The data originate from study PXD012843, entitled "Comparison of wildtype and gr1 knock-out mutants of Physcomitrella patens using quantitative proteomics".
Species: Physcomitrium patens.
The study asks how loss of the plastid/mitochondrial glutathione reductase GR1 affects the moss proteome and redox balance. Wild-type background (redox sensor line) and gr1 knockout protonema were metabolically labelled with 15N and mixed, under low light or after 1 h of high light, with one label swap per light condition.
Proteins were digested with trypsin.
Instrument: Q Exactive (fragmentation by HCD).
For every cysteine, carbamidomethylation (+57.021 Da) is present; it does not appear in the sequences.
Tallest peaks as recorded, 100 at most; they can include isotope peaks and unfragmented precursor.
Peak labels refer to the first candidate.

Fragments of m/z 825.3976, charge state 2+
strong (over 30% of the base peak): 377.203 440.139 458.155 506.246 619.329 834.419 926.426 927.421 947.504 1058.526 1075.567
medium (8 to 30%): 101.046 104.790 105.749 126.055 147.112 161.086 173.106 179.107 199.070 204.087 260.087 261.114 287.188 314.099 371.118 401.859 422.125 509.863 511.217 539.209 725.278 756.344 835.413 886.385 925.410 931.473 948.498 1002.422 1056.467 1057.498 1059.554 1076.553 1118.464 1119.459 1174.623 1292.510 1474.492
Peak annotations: 147.112 -> y1 +K, 377.203 -> y3 +TE, 506.246 -> y4 +E, 619.329 -> y5 +I, 834.419 -> y7 +SQ, 947.504 -> y8 +L, 1075.567 -> y9 +Q, 1174.623 -> y10 +V, 199.070 -> b2-H2O, 314.099 -> b3-H2O, 371.118 -> b4-H2O, 458.155 -> b5-H2O, 886.385 -> b9-NH3, 260.087 -> internal-SDG
Ranked matches:
- ESDGSVQLSQIETEK | confident, 99%
Modifications: none
Molecular formula: C67H112N18O30
Theoretical neutral mass: 1648.7792 Da
Precursor mass error: +0.9 ppm
Bond coverage: 8 of 14
Observed mass: 1648.781 Da
Order not fixed by the main ion series: E1-S5, S9-Q10, T13-E14